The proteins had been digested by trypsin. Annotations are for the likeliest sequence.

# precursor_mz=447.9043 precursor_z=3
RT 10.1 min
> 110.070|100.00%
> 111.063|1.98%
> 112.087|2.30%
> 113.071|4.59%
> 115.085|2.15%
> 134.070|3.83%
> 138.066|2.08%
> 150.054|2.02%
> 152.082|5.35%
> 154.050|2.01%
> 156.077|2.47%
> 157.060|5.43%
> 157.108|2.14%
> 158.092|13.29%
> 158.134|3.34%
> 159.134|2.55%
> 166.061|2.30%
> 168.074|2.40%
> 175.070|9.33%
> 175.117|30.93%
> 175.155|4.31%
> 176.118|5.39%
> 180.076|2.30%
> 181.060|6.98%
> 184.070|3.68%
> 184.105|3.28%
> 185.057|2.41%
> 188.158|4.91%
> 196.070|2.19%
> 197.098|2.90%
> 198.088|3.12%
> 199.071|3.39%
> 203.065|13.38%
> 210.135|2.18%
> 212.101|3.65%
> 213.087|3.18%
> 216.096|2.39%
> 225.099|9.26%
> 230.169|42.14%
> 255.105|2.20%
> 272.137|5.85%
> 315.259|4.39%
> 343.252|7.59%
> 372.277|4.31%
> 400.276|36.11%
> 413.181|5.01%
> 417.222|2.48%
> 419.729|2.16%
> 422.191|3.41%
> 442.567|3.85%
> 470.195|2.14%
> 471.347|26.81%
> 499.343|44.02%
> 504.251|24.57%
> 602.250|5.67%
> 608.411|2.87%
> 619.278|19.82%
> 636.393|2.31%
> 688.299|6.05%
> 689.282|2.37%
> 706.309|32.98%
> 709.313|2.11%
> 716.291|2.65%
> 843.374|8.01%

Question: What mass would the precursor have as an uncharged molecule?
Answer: 1340.691 Da = 3 × (m/z − 1.00728).

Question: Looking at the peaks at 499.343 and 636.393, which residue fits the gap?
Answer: The separation is 137.050, consistent with histidine (H) at residue mass 137.059.

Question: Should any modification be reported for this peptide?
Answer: Yes - a TMT 6/10/11-plex tag on the N-terminus.

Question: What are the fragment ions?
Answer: imm(H) (110.07), b3 (499.34), cleaved tag (230.17), b2 (400.28), y6 (706.31), y1 (175.12), a3 (471.35), y4 (504.25), y5 (619.28), internal-SD (203.07), y1-NH3 (158.09), internal-SD-CO (175.07), internal-HS (225.10), y7 (843.37), b1 (343.25), y6-H2O (688.30), y2-NH3 (272.14), y5-NH3 (602.25), y7-H2O 2+ (413.18), a1 (315.26), a2 (372.28), y7 2+ (422.19), internal-SQ-H2O (198.09), a4 (608.41), y3 (417.22), internal-SD-H2O (185.06), internal-SQ (216.10), y6-NH3 (689.28), b4 (636.39), imm(R-NH3) (112.09), b6 2+ (419.73), y1-H2O (157.11)

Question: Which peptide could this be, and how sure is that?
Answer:
* (tmt)-LGVHSDSQNR - 0.99

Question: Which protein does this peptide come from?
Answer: Heat shock protein 90 (HaLaN_26538, A0A6A0A6F3, Haematococcus lacustris), residues 386 to 395 (other genes whose proteins hold it: 1).

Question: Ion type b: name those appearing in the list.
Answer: b1, b2, b3, b4 and b6.

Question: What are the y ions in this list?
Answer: y1, y3, y4, y5, y6 and y7.